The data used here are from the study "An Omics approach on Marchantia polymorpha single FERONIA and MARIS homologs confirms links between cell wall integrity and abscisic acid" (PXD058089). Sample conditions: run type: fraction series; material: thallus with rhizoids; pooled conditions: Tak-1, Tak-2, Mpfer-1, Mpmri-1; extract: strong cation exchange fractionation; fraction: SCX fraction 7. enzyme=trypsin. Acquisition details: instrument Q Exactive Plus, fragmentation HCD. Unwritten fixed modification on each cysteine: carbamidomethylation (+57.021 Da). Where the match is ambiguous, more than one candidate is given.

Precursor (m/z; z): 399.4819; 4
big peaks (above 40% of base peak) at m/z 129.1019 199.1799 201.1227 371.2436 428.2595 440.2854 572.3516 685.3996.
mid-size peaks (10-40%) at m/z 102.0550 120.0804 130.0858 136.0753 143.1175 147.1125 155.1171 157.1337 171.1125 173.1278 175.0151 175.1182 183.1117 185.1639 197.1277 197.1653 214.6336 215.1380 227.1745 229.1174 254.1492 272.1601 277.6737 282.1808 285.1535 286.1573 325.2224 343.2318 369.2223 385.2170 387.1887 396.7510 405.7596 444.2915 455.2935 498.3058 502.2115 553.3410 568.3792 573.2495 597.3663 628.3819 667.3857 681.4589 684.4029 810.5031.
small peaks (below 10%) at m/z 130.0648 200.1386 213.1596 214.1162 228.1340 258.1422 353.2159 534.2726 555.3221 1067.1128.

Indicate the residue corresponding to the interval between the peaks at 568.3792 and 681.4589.
Gap: 113.0797 | Match: leucine or isoleucine (L/I) | Residue mass: 113.0841

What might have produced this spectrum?
KEEDALVEIKPPVK
How sure: very strong
Alternatives: none found

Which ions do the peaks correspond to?
102.06 [immonium E] | 129.10 [y1-H2O] | 130.09 [y1-NH3] | 147.11 [y1] | 258.14 [b2] | 325.22 [y3-H2O] | 343.23 [y3] | 387.19 [b3] | 396.75 [y7-H2O²⁺] | 405.76 [y7²⁺] | 440.29 [y4] | 455.29 [y8²⁺] | 502.21 [b4] | 568.38 [y5] | 573.25 [b5] | 681.46 [y6] | 810.50 [y7]

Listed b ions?
b2, b3, b4 and b5.

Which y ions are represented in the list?
y1, y3, y4, y5, y6, y7 and y8.

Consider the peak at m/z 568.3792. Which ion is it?
You are looking at y5 at m/z 568.3792, which corresponds to the last 5 residues (KPPVK), charge 1+.